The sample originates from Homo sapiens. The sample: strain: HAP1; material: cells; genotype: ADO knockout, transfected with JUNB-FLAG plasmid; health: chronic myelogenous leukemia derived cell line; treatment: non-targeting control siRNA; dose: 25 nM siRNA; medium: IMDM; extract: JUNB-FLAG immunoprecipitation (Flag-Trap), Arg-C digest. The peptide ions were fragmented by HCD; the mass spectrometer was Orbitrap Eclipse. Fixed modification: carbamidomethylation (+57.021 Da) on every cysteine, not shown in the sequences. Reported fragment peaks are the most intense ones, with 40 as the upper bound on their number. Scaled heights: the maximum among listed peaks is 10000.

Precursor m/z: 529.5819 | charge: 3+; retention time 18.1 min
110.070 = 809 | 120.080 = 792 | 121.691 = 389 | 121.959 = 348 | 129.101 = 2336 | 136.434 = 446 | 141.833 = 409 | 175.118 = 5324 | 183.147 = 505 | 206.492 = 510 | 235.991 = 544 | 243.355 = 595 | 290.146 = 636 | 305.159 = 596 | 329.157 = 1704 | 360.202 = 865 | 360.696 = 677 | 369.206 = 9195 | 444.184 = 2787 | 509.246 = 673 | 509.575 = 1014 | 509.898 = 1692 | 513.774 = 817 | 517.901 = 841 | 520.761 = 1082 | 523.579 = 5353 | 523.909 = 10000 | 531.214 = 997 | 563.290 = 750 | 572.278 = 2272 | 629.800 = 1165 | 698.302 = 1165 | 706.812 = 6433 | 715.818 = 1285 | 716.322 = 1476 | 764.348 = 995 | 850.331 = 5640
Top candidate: RGDDSFGDKYRDR - 0.99
Calculated mass: 1585.7233 Da | Matched intensity: 81% | Bonds covered: 8 of 12 | Protein match: Eukaryotic translation initiation factor 4B (EIF4B, P23588) | Taxon: Homo sapiens | Neutral mass: 1585.724 Da
Annotated peaks: precursor-NH3+++ at 523.909, y5++ at 369.206, b12++ at 706.812, b8 at 850.331, precursor-H2O+++ at 523.579, y1 at 175.118, b4 at 444.184, y9++ at 572.278, b3 at 329.157, y12++ 13C at 716.322, y12++ at 715.818, y10++ at 629.800, b12-NH3++ at 698.302, b5 at 531.214, y5-H2O++ at 360.202, F immonium at 120.080, internal DKYR at 563.290, y5-NH3++ at 360.696, y2 at 290.146, y4++ at 305.159